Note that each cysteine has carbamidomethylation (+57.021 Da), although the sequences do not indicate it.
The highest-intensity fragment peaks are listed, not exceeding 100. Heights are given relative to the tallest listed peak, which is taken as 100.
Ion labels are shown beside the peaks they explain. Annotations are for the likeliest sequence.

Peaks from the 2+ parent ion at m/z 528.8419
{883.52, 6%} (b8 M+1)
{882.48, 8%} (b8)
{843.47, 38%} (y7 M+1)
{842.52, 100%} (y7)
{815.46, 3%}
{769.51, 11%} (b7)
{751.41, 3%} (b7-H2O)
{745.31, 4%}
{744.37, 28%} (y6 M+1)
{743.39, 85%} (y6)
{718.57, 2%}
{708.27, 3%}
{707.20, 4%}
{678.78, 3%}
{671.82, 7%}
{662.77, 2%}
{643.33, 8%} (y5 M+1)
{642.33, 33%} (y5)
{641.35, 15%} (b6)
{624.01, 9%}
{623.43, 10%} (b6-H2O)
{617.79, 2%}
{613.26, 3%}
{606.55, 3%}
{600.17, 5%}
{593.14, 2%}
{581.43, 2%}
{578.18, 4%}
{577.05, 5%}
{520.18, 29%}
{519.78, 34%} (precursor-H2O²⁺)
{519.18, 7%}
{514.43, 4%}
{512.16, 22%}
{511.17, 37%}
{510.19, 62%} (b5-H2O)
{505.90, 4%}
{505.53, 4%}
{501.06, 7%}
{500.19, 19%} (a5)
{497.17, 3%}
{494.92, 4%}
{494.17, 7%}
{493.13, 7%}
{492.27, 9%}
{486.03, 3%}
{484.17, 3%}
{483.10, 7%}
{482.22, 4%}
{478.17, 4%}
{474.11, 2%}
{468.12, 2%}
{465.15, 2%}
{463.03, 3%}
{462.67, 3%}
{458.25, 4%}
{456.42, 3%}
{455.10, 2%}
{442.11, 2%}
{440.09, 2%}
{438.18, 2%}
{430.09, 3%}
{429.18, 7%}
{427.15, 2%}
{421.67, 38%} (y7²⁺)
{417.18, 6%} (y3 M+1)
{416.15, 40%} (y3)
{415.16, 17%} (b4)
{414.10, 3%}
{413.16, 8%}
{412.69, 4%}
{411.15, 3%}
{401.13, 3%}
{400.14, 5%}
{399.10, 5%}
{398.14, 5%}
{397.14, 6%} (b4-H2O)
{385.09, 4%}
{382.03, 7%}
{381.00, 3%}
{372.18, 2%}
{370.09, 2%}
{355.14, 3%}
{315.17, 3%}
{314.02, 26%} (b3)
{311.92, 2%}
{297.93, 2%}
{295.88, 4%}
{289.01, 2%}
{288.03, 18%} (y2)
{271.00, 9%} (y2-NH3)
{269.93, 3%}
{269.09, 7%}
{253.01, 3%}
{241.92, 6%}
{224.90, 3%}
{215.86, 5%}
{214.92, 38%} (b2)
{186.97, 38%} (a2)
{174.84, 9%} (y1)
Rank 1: TLVTLLQLR, probability 0.99
Modifications: none; Error: -1.0 ppm; Bond coverage: 6 of 8; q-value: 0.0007; Precursor neutral mass: 1055.669 Da; Order taken from the database: T1-L2

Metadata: Source organism: Rhizobium cf. leguminosarum. Sample details: material: whole cell lysate; treatment: sulfoquinovose. Enzymatic digestion was performed using trypsin. Instrument: LTQ Orbitrap Elite; fragmentation: CID. Expect fragment mass errors of up to 0.5 m/z.